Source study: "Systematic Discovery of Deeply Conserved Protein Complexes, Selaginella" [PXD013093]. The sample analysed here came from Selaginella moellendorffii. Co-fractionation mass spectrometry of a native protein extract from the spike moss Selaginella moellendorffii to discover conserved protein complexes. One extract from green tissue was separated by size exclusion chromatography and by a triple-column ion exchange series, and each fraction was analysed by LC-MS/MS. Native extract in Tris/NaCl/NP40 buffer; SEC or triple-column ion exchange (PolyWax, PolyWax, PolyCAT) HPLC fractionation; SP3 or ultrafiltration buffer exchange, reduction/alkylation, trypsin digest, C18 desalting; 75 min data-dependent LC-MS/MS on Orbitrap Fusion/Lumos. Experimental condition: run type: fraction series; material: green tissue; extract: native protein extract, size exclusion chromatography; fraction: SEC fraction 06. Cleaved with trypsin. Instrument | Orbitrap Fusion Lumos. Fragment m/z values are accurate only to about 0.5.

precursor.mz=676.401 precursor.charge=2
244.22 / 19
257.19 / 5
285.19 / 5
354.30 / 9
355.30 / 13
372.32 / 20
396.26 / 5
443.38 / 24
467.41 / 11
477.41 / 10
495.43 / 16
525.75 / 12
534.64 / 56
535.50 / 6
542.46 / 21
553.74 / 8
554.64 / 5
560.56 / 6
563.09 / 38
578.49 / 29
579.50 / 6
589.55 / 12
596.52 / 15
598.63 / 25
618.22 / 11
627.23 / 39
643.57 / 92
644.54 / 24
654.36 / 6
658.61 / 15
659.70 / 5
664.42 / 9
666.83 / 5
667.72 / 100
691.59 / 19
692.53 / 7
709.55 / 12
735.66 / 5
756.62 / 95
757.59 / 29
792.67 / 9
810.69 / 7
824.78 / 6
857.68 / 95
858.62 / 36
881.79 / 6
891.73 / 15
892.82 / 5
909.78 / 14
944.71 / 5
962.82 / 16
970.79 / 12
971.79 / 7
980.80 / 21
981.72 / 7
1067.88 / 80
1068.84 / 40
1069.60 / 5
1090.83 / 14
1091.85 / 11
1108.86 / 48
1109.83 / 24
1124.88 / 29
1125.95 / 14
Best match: VGAGPLTITVAQPK
Probability correct: 99%
Monoisotopic mass: 1350.7871 Da | Explained intensity: 89% | Backbone bonds with an ion: 12 of 13 | Observed mass: 1350.787 Da | Residues whose order the peaks leave open: P13-K14
Ion assignments: 244.22 y(2), 257.19 a(4), 285.19 b(4), 354.30 a(5) or y(3)-H2O, 355.30 y(3)-NH3, 372.32 y(3), 443.38 y(4), 467.41 a(6), 477.41 b(6)-H2O, 495.43 b(6), 534.64 y(10)++, 542.46 y(5), 563.09 y(11)++, 578.49 b(7)-H2O, 596.52 b(7), 598.63 y(12)++, 627.23 y(13)++, 643.57 y(6), 644.54 y(6) isotope, 667.72 p-H2O++, 691.59 b(8)-H2O, 692.53 b(8)-H2O isotope, 709.55 b(8), 756.62 y(7), 757.59 y(7) isotope, 792.67 b(9)-H2O, 810.69 b(9), 857.68 y(8), 858.62 y(8) isotope, 881.79 a(10), 891.73 b(10)-H2O, 892.82 b(10)-H2O isotope, 909.78 b(10), 970.79 y(9), 971.79 y(9) isotope, 980.80 b(11), 981.72 b(11) isotope, 1067.88 y(10), 1068.84 y(10) isotope, 1090.83 b(12)-H2O, 1091.85 b(12)-H2O isotope, 1108.86 b(12), 1109.83 b(12) isotope, 1124.88 y(11), 1125.95 y(11) isotope